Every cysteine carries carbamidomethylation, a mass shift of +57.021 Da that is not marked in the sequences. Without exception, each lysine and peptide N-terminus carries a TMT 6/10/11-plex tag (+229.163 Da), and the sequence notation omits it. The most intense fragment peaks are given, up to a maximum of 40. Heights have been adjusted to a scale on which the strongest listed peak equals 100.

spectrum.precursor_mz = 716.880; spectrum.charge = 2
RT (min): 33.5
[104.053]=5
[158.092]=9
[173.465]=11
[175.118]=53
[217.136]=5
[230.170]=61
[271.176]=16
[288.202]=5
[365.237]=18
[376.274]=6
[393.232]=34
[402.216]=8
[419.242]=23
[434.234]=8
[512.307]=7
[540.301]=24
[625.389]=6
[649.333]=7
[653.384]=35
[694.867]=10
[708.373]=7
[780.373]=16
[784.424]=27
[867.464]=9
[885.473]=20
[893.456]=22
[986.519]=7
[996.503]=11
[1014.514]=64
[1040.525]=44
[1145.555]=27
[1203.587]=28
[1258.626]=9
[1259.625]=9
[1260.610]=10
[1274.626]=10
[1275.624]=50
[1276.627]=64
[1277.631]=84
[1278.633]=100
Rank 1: YFLMTEMLR (99%)
Molecular formula: C63[13C]4H106N13[15N]O16S2; Bond coverage: 8 of 8; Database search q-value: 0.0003; Taxon: Chaetomium thermophilum; Residues whose order the peaks leave open: none
Peak labels:
ion	m/z
y1+	175.118
y2+	288.202
y3+	419.242
y5+	649.333
y6+	780.373
y7+	893.456
y8+	1040.525
b1+	393.232
b2+	540.301
b3+	653.384
b4+	784.424
b5+	885.473
b6+	1014.514
b7+	1145.555
y1-NH3+	158.092
y2-NH3+	271.176
y3-NH3+	402.216
b5-H2O+	867.464
b6-H2O+	996.503
a1+	365.237
a2+	512.307
a3+	625.389
a6+	986.519
immonium M	104.053
whole tag	230.170

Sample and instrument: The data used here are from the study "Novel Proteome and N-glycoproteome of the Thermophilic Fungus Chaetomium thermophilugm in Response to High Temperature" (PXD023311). Species of origin: Thermochaetoides thermophila. Experimental condition: strain: CGMCC 3.17990; material: mycelium; medium: CCM medium; time: 3 days growth; temperature: 30, 50 and 55 °C mixed in one TMT set; fraction: 11. The digest was prepared with trypsin. Spectra were recorded on Q Exactive Plus using HCD fragmentation.